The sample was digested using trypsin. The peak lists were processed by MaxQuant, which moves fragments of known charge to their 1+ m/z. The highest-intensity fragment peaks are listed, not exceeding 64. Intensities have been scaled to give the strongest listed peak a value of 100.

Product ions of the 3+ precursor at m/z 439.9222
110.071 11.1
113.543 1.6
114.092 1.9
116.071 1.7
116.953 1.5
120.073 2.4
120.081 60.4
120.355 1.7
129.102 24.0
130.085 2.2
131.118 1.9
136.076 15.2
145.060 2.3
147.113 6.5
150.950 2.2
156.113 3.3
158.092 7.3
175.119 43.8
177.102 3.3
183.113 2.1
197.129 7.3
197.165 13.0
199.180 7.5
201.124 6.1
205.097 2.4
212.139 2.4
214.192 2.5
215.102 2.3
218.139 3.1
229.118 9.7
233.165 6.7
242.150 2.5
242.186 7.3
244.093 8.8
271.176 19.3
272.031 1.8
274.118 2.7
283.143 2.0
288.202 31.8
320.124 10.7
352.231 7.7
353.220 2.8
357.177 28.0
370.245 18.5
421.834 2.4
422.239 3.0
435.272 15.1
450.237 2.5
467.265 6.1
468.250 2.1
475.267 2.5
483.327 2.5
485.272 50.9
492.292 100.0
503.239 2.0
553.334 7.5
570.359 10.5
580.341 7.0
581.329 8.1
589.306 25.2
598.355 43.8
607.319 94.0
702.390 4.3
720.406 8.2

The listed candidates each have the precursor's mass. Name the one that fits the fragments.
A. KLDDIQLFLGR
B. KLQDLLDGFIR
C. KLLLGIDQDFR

B, KLQDLLDGFIR.

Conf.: firm, 99%
Fragment ions: 120.081 (imm F), 158.092 (y1-NH3), 175.119 (y1), 177.102 (int. GF-CO), 201.124 (int. DL-CO), 205.097 (int. GF), 214.192 (a2), 218.139 (y3(2+)), 229.118 (int. DL), 242.150 (int. LQ), 242.186 (b2), 244.093 (int. QD), 271.176 (y2-NH3), 288.202 (y2), 320.124 (int. DGF), 352.231 (b3-H2O), 353.220 (b3-NH3), 357.177 (int. LQD), 370.245 (b3), 435.272 (y3), 467.265 (b4-H2O), 468.250 (b4-NH3), 475.267 (y4-NH3), 485.272 (b4), 492.292 (y4), 570.359 (a5), 580.341 (b5-H2O), 581.329 (b5-NH3), 589.306 (y5-H2O), 598.355 (b5), 607.319 (y5), 702.390 (y6-H2O), 720.406 (y6)